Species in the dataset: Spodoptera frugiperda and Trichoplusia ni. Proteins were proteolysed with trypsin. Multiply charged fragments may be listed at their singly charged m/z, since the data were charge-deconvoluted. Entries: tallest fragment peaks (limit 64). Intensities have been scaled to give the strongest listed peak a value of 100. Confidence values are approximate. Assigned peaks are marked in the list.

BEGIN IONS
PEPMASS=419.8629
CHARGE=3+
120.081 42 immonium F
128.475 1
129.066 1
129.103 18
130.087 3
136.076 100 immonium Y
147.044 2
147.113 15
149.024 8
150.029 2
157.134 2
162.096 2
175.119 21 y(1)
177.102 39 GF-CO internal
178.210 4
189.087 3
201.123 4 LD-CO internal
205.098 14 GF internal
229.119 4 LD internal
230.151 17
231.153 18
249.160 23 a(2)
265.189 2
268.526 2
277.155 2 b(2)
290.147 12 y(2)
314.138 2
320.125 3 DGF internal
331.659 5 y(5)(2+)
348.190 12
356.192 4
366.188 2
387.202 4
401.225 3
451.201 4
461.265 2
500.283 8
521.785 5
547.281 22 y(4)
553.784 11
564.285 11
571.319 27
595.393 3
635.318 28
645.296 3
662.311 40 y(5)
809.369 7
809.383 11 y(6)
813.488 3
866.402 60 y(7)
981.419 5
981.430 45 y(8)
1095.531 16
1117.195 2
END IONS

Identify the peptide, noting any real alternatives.
YLDGFDKEDR
Estimated probability: 0.99
Lower-ranked matches: n/a

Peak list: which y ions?
y1, y2, y4, y5, y6, y7 and y8.

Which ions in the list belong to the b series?
b2.

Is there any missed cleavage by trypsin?
1 in total, after K7.

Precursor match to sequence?
Calculation gives m/z 419.8631, hence an error of -0.4 ppm.